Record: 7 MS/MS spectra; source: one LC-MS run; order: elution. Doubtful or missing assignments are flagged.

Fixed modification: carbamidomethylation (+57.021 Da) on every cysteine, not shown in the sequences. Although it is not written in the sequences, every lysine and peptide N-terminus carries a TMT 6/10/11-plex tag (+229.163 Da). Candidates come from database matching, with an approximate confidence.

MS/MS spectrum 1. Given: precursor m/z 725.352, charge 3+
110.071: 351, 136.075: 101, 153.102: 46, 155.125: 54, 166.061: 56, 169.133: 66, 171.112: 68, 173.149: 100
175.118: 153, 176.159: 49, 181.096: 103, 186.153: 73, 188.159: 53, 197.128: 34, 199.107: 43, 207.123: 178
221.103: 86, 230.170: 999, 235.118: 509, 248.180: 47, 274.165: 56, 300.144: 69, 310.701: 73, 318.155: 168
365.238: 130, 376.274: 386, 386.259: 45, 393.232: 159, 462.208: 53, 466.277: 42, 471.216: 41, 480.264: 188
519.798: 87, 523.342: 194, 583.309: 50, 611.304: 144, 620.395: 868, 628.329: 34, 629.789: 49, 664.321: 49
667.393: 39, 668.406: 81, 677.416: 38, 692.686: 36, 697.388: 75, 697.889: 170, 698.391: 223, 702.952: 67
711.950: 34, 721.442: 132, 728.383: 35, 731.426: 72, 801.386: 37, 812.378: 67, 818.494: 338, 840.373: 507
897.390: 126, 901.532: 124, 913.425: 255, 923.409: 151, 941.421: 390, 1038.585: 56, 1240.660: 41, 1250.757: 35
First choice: YSMDNTPHT(ph)PTPFK
Posterior probability: 99%
Chemical formula: C89[13C]8H147N20[15N]2O30PS | Bond coverage: 10 of 13 | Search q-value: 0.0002 | Protein's organism: Homo sapiens | Precursor neutral mass: 2173.034 Da
What each peak is:
110.071: 351 H immonium, 136.075: 101 Y immonium, 153.102: 46 unassigned, 155.125: 54 unassigned, 166.061: 56 unassigned, 169.133: 66 unassigned, 171.112: 68 TP-CO internal, 173.149: 100 unassigned
175.118: 153 unassigned, 176.159: 49 unassigned, 181.096: 103 TP-H2O internal, 186.153: 73 unassigned, 188.159: 53 unassigned, 197.128: 34 unassigned, 199.107: 43 TP internal, 207.123: 178 PH-CO internal
221.103: 86 unassigned, 230.170: 999 intact tag, 235.118: 509 PH internal, 248.180: 47 unassigned, 274.165: 56 unassigned, 300.144: 69 unassigned, 310.701: 73 y3++, 318.155: 168 unassigned
365.238: 130 a1, 376.274: 386 y1, 386.259: 45 unassigned, 393.232: 159 b1, 462.208: 53 unassigned, 466.277: 42 unassigned, 471.216: 41 unassigned, 480.264: 188 b2
519.798: 87 y7-H3PO4++, 523.342: 194 y2, 583.309: 50 a3, 611.304: 144 b3, 620.395: 868 y3, 628.329: 34 unassigned, 629.789: 49 b9-H3PO4++, 664.321: 49 unassigned
667.393: 39 unassigned, 668.406: 81 unassigned, 677.416: 38 unassigned, 692.686: 36 prec-H3PO4+++, 697.388: 75 unassigned, 697.889: 170 unassigned, 698.391: 223 unassigned, 702.952: 67 unassigned
711.950: 34 unassigned, 721.442: 132 y4, 728.383: 35 unassigned, 731.426: 72 unassigned, 801.386: 37 unassigned, 812.378: 67 a5, 818.494: 338 y5, 840.373: 507 b5
897.390: 126 unassigned, 901.532: 124 y6-H3PO4, 913.425: 255 a6, 923.409: 151 b6-H2O, 941.421: 390 b6, 1038.585: 56 y7-H3PO4, 1240.660: 41 unassigned, 1250.757: 35 unassigned

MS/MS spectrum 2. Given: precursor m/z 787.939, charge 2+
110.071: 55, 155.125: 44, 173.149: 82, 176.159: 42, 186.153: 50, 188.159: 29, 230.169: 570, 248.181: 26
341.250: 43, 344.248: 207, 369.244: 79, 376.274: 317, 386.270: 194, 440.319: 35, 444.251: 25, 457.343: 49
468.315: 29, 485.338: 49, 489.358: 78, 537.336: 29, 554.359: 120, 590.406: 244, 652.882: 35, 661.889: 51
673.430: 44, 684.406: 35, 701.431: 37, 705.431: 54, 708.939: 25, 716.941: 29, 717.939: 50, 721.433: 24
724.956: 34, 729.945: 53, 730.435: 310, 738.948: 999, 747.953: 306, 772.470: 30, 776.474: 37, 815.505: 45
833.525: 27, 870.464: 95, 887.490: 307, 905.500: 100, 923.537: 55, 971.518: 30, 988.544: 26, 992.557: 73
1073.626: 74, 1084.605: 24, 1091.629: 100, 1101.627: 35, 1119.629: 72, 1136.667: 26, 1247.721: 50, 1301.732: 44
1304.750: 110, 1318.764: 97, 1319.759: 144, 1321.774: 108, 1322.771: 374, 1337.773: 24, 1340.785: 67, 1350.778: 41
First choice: RVS(ph)FADTIK
Posterior probability: 99%
Chemical formula: C62[13C]8H118N15[15N]2O21P | Bond coverage: 8 of 8 | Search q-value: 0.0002 | Protein's organism: Homo sapiens | Precursor neutral mass: 1573.863 Da
What each peak is:
110.071: 55 unassigned, 155.125: 44 unassigned, 173.149: 82 unassigned, 176.159: 42 unassigned, 186.153: 50 unassigned, 188.159: 29 unassigned, 230.169: 570 intact tag, 248.181: 26 unassigned
341.250: 43 unassigned, 344.248: 207 unassigned, 369.244: 79 unassigned, 376.274: 317 y1, 386.270: 194 b1, 440.319: 35 unassigned, 444.251: 25 b6-H3PO4++, 457.343: 49 a2
468.315: 29 b2-NH3, 485.338: 49 b2, 489.358: 78 y2, 537.336: 29 unassigned, 554.359: 120 b3-H3PO4, 590.406: 244 y3, 652.882: 35 unassigned, 661.889: 51 unassigned
673.430: 44 unassigned, 684.406: 35 unassigned, 701.431: 37 b4-H3PO4, 705.431: 54 y4, 708.939: 25 unassigned, 716.941: 29 unassigned, 717.939: 50 unassigned, 721.433: 24 unassigned
724.956: 34 unassigned, 729.945: 53 unassigned, 730.435: 310 unassigned, 738.948: 999 prec-H3PO4++, 747.953: 306 unassigned, 772.470: 30 b5-H3PO4, 776.474: 37 y5, 815.505: 45 unassigned
833.525: 27 unassigned, 870.464: 95 unassigned, 887.490: 307 b6-H3PO4, 905.500: 100 unassigned, 923.537: 55 y6, 971.518: 30 unassigned, 988.544: 26 b7-H3PO4, 992.557: 73 y7-H3PO4
1073.626: 74 unassigned, 1084.605: 24 unassigned, 1091.629: 100 y8-H3PO4, 1101.627: 35 b8-H3PO4, 1119.629: 72 unassigned, 1136.667: 26 unassigned, 1247.721: 50 unassigned, 1301.732: 44 unassigned
1304.750: 110 unassigned, 1318.764: 97 unassigned, 1319.759: 144 unassigned, 1321.774: 108 unassigned, 1322.771: 374 unassigned, 1337.773: 24 unassigned, 1340.785: 67 unassigned, 1350.778: 41 unassigned

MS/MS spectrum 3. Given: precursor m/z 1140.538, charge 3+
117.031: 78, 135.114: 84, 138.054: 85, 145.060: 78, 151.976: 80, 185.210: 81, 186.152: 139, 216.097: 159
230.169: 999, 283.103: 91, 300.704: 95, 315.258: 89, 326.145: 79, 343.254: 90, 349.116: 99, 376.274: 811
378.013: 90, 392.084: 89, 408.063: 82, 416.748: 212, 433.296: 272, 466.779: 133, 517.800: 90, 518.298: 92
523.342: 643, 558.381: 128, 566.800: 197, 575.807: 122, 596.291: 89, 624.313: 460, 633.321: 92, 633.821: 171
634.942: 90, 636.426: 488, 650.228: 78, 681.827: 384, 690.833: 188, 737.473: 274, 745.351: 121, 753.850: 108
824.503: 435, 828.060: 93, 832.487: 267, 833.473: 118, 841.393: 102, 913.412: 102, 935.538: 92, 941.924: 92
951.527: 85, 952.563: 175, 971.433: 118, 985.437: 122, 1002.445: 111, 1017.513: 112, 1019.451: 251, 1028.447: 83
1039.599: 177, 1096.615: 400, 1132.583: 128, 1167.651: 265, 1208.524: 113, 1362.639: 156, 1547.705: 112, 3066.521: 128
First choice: LTRYS(ph)QGDDDGSSSSGGSSVAGSQSTLFK
Posterior probability: 85%
Could also be: LT(ph)RYSQGDDDGSSSSGGSSVAGSQSTLFK (10%)
The peaks do not settle the modification site.
Chemical formula: C133[13C]8H226N37[15N]2O57P | Bond coverage: 11 of 28 | Protein's organism: Homo sapiens | Precursor neutral mass: 3418.592 Da
What each peak is (best match):
117.031: 78 unassigned, 135.114: 84 unassigned, 138.054: 85 unassigned, 145.060: 78 GS internal, 151.976: 80 unassigned, 185.210: 81 unassigned, 186.152: 139 unassigned, 216.097: 159 SQ internal
230.169: 999 intact tag, 283.103: 91 unassigned, 300.704: 95 b3++, 315.258: 89 a1, 326.145: 79 unassigned, 343.254: 90 b1, 349.116: 99 unassigned, 376.274: 811 y1
378.013: 90 unassigned, 392.084: 89 unassigned, 408.063: 82 unassigned, 416.748: 212 b5-H3PO4++, 433.296: 272 unassigned, 466.779: 133 unassigned, 517.800: 90 unassigned, 518.298: 92 unassigned
523.342: 643 y2, 558.381: 128 unassigned, 566.800: 197 b8-H3PO4++, 575.807: 122 unassigned, 596.291: 89 unassigned, 624.313: 460 b9-H3PO4++, 633.321: 92 unassigned, 633.821: 171 unassigned
634.942: 90 unassigned, 636.426: 488 y3, 650.228: 78 unassigned, 681.827: 384 b10-H3PO4++, 690.833: 188 unassigned, 737.473: 274 y4, 745.351: 121 unassigned, 753.850: 108 b12-H3PO4++
824.503: 435 y5, 828.060: 93 unassigned, 832.487: 267 b5-H3PO4, 833.473: 118 unassigned, 841.393: 102 unassigned, 913.412: 102 unassigned, 935.538: 92 y6-NH3, 941.924: 92 unassigned
951.527: 85 unassigned, 952.563: 175 y6, 971.433: 118 unassigned, 985.437: 122 unassigned, 1002.445: 111 unassigned, 1017.513: 112 unassigned, 1019.451: 251 unassigned, 1028.447: 83 b19-H3PO4++
1039.599: 177 y7, 1096.615: 400 y8, 1132.583: 128 b8-H3PO4, 1167.651: 265 y9, 1208.524: 113 unassigned, 1362.639: 156 b10-H3PO4, 1547.705: 112 unassigned, 3066.521: 128 unassigned

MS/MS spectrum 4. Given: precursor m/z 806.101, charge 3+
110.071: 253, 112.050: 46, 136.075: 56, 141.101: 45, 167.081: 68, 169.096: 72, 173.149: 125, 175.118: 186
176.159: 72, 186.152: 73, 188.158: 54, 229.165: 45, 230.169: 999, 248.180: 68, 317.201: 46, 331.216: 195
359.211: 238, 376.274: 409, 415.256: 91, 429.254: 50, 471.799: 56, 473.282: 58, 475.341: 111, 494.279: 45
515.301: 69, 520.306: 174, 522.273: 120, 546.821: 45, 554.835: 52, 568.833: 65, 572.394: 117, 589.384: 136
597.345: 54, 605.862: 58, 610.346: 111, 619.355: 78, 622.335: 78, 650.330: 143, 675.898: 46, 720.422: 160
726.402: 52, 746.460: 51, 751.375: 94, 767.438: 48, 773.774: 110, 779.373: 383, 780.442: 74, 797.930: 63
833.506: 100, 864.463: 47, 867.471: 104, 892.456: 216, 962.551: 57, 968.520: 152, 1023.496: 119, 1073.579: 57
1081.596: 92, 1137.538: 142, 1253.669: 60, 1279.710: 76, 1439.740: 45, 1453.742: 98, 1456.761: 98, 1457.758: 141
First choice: LREQTLS(ph)PTITSGLHNIAR
Posterior probability: 95%
Chemical formula: C98[13C]4H176N30[15N]O34P | Bond coverage: 9 of 18 | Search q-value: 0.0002 | Protein's organism: Homo sapiens | Precursor neutral mass: 2415.281 Da
What each peak is:
110.071: 253 H immonium, 112.050: 46 unassigned, 136.075: 56 unassigned, 141.101: 45 unassigned, 167.081: 68 unassigned, 169.096: 72 unassigned, 173.149: 125 unassigned, 175.118: 186 y1
176.159: 72 unassigned, 186.152: 73 unassigned, 188.158: 54 unassigned, 229.165: 45 unassigned, 230.169: 999 intact tag, 248.180: 68 unassigned, 317.201: 46 unassigned, 331.216: 195 unassigned
359.211: 238 unassigned, 376.274: 409 unassigned, 415.256: 91 unassigned, 429.254: 50 b5++, 471.799: 56 unassigned, 473.282: 58 y4, 475.341: 111 unassigned, 494.279: 45 unassigned
515.301: 69 unassigned, 520.306: 174 b7-H3PO4++, 522.273: 120 unassigned, 546.821: 45 unassigned, 554.835: 52 unassigned, 568.833: 65 b8-H3PO4++, 572.394: 117 unassigned, 589.384: 136 unassigned
597.345: 54 unassigned, 605.862: 58 unassigned, 610.346: 111 y5, 619.355: 78 b9-H3PO4++, 622.335: 78 unassigned, 650.330: 143 unassigned, 675.898: 46 b10-H3PO4++, 720.422: 160 unassigned
726.402: 52 unassigned, 746.460: 51 unassigned, 751.375: 94 unassigned, 767.438: 48 unassigned, 773.774: 110 unassigned, 779.373: 383 unassigned, 780.442: 74 y7, 797.930: 63 unassigned
833.506: 100 unassigned, 864.463: 47 unassigned, 867.471: 104 y8, 892.456: 216 unassigned, 962.551: 57 unassigned, 968.520: 152 y9, 1023.496: 119 unassigned, 1073.579: 57 unassigned
1081.596: 92 y10, 1137.538: 142 unassigned, 1253.669: 60 unassigned, 1279.710: 76 y12, 1439.740: 45 unassigned, 1453.742: 98 unassigned, 1456.761: 98 unassigned, 1457.758: 141 unassigned

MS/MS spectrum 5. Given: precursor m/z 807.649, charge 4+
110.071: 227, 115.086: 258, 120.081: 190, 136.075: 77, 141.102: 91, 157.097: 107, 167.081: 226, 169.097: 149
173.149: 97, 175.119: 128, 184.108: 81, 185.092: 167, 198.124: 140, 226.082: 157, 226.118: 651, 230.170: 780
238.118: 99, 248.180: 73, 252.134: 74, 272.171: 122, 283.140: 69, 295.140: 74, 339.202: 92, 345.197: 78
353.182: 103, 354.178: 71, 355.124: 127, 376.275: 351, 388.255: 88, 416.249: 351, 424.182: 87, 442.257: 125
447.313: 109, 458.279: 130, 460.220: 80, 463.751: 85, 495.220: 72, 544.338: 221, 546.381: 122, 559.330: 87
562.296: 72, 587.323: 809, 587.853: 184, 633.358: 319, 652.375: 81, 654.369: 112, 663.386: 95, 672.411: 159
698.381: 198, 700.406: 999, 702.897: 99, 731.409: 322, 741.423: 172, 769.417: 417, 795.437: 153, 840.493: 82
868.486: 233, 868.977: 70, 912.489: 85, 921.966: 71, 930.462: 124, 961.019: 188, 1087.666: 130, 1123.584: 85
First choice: WPQGAVPQLPPSAPATS(ph)EM(ox)TTTPERPR
Posterior probability: 20%
Could also be: WPQGAVPQLPPS(ph)APATSEM(ox)TTTPERPR (20%); WPQGAVPQLPPSAPATSEM(ox)TTT(ph)PERPR (15%); WPQGAVPQLPPSAPAT(ph)SEM(ox)TTTPERPR (15%)
The peaks do not settle the modification site.
Precursor neutral mass: 3226.567 Da
What each peak is (best match):
110.071: 227 unassigned, 115.086: 258 unassigned, 120.081: 190 unassigned, 136.075: 77 unassigned, 141.102: 91 unassigned, 157.097: 107 unassigned, 167.081: 226 unassigned, 169.097: 149 unassigned
173.149: 97 unassigned, 175.119: 128 y1, 184.108: 81 unassigned, 185.092: 167 unassigned, 198.124: 140 unassigned, 226.082: 157 unassigned, 226.118: 651 unassigned, 230.170: 780 intact tag
238.118: 99 unassigned, 248.180: 73 unassigned, 252.134: 74 unassigned, 272.171: 122 y2, 283.140: 69 unassigned, 295.140: 74 unassigned, 339.202: 92 unassigned, 345.197: 78 unassigned
353.182: 103 unassigned, 354.178: 71 unassigned, 355.124: 127 unassigned, 376.275: 351 unassigned, 388.255: 88 a1, 416.249: 351 b1, 424.182: 87 unassigned, 442.257: 125 unassigned
447.313: 109 unassigned, 458.279: 130 unassigned, 460.220: 80 unassigned, 463.751: 85 unassigned, 495.220: 72 unassigned, 544.338: 221 unassigned, 546.381: 122 unassigned, 559.330: 87 unassigned
562.296: 72 unassigned, 587.323: 809 unassigned, 587.853: 184 unassigned, 633.358: 319 unassigned, 652.375: 81 unassigned, 654.369: 112 y5, 663.386: 95 unassigned, 672.411: 159 unassigned
698.381: 198 b4, 700.406: 999 unassigned, 702.897: 99 unassigned, 731.409: 322 unassigned, 741.423: 172 a5, 769.417: 417 b5, 795.437: 153 unassigned, 840.493: 82 a6
868.486: 233 b6, 868.977: 70 unassigned, 912.489: 85 unassigned, 921.966: 71 unassigned, 930.462: 124 unassigned, 961.019: 188 unassigned, 1087.666: 130 unassigned, 1123.584: 85 unassigned

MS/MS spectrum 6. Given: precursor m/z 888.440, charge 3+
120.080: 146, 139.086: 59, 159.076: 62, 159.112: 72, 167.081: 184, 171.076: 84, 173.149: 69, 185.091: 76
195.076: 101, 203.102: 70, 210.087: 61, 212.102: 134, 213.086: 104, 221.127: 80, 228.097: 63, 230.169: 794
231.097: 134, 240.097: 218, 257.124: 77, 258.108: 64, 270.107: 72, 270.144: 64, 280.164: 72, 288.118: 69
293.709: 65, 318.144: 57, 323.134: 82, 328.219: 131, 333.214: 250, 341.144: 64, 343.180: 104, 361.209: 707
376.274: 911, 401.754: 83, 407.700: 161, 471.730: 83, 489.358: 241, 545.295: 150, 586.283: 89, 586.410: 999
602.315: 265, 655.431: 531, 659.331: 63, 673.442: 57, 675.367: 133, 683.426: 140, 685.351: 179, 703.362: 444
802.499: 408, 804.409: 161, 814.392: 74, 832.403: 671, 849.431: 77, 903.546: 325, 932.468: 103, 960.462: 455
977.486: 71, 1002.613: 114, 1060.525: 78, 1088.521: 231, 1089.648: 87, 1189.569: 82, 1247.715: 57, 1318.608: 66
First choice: MPSGTEQQTEGTSVTFS(ph)PLK
Posterior probability: 99%
Chemical formula: C106[13C]8H186N25[15N]2O41PS | Bond coverage: 12 of 19 | Protein's organism: Homo sapiens | Precursor neutral mass: 2662.298 Da
What each peak is:
120.080: 146 F immonium, 139.086: 59 unassigned, 159.076: 62 GT internal, 159.112: 72 unassigned, 167.081: 184 PS-H2O internal, 171.076: 84 unassigned, 173.149: 69 unassigned, 185.091: 76 PS internal
195.076: 101 unassigned, 203.102: 70 TE-CO internal, 210.087: 61 unassigned, 212.102: 134 unassigned, 213.086: 104 TE-H2O internal, 221.127: 80 unassigned, 228.097: 63 unassigned, 230.169: 794 intact tag
231.097: 134 TE internal, 240.097: 218 EQ-H2O internal, 257.124: 77 QQ internal, 258.108: 64 EQ internal, 270.107: 72 GTE-H2O internal, 270.144: 64 unassigned, 280.164: 72 unassigned, 288.118: 69 GTE internal
293.709: 65 y3++, 318.144: 57 unassigned, 323.134: 82 unassigned, 328.219: 131 y4-H3PO4++, 333.214: 250 a1, 341.144: 64 unassigned, 343.180: 104 unassigned, 361.209: 707 b1
376.274: 911 y1, 401.754: 83 y5-H3PO4++, 407.700: 161 unassigned, 471.730: 83 unassigned, 489.358: 241 y2, 545.295: 150 b3, 586.283: 89 unassigned, 586.410: 999 y3
602.315: 265 b4, 655.431: 531 y4-H3PO4, 659.331: 63 unassigned, 673.442: 57 unassigned, 675.367: 133 a5, 683.426: 140 unassigned, 685.351: 179 b5-H2O, 703.362: 444 b5
802.499: 408 y5-H3PO4, 804.409: 161 a6, 814.392: 74 b6-H2O, 832.403: 671 b6, 849.431: 77 unassigned, 903.546: 325 y6-H3PO4, 932.468: 103 a7, 960.462: 455 b7
977.486: 71 unassigned, 1002.613: 114 y7-H3PO4, 1060.525: 78 a8, 1088.521: 231 b8, 1089.648: 87 y8-H3PO4, 1189.569: 82 b9, 1247.715: 57 y10-H3PO4, 1318.608: 66 b10

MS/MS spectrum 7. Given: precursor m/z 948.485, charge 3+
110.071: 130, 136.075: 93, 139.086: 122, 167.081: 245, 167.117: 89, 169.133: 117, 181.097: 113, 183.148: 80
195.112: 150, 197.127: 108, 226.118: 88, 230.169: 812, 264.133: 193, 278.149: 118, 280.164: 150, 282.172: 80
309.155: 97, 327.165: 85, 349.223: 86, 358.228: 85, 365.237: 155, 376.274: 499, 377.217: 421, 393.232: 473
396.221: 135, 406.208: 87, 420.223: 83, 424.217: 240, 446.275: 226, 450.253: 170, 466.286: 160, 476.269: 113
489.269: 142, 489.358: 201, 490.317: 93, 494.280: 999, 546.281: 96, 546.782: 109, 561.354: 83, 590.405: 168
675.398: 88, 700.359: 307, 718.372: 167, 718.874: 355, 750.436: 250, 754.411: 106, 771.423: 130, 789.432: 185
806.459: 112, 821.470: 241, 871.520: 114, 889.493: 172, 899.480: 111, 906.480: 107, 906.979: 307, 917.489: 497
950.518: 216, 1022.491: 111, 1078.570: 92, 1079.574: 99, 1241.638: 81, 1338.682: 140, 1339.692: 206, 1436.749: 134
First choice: EGSYS(ph)SLSPPTLTPVM(ox)PVNAGGK
Posterior probability: 35%
Could also be: EGSYSS(ph)LSPPTLTPVM(ox)PVNAGGK (15%); EGS(ph)YSSLSPPTLTPVM(ox)PVNAGGK (15%); EGSYSSLS(ph)PPTLTPVM(ox)PVNAGGK (10%)
The peaks do not settle the modification site.
Precursor neutral mass: 2842.433 Da
What each peak is (best match):
110.071: 130 unassigned, 136.075: 93 Y immonium, 139.086: 122 unassigned, 167.081: 245 unassigned, 167.117: 89 unassigned, 169.133: 117 unassigned, 181.097: 113 unassigned, 183.148: 80 unassigned
195.112: 150 unassigned, 197.127: 108 unassigned, 226.118: 88 unassigned, 230.169: 812 intact tag, 264.133: 193 unassigned, 278.149: 118 unassigned, 280.164: 150 unassigned, 282.172: 80 unassigned
309.155: 97 unassigned, 327.165: 85 unassigned, 349.223: 86 unassigned, 358.228: 85 unassigned, 365.237: 155 unassigned, 376.274: 499 y1, 377.217: 421 unassigned, 393.232: 473 unassigned
396.221: 135 unassigned, 406.208: 87 unassigned, 420.223: 83 unassigned, 424.217: 240 unassigned, 446.275: 226 unassigned, 450.253: 170 unassigned, 466.286: 160 unassigned, 476.269: 113 unassigned
489.269: 142 unassigned, 489.358: 201 unassigned, 490.317: 93 y3, 494.280: 999 unassigned, 546.281: 96 unassigned, 546.782: 109 unassigned, 561.354: 83 y4, 590.405: 168 unassigned
675.398: 88 y5, 700.359: 307 unassigned, 718.372: 167 unassigned, 718.874: 355 unassigned, 750.436: 250 unassigned, 754.411: 106 unassigned, 771.423: 130 unassigned, 789.432: 185 unassigned
806.459: 112 unassigned, 821.470: 241 unassigned, 871.520: 114 y7, 889.493: 172 unassigned, 899.480: 111 unassigned, 906.480: 107 unassigned, 906.979: 307 unassigned, 917.489: 497 unassigned
950.518: 216 unassigned, 1022.491: 111 b8-H3PO4, 1078.570: 92 unassigned, 1079.574: 99 unassigned, 1241.638: 81 unassigned, 1338.682: 140 unassigned, 1339.692: 206 unassigned, 1436.749: 134 unassigned

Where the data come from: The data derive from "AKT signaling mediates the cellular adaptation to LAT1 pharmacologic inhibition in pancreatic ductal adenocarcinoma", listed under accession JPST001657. The sample under study is from Homo sapiens. Proteins were cut into peptides with trypsin. Measurements were performed with Q Exactive as the instrument.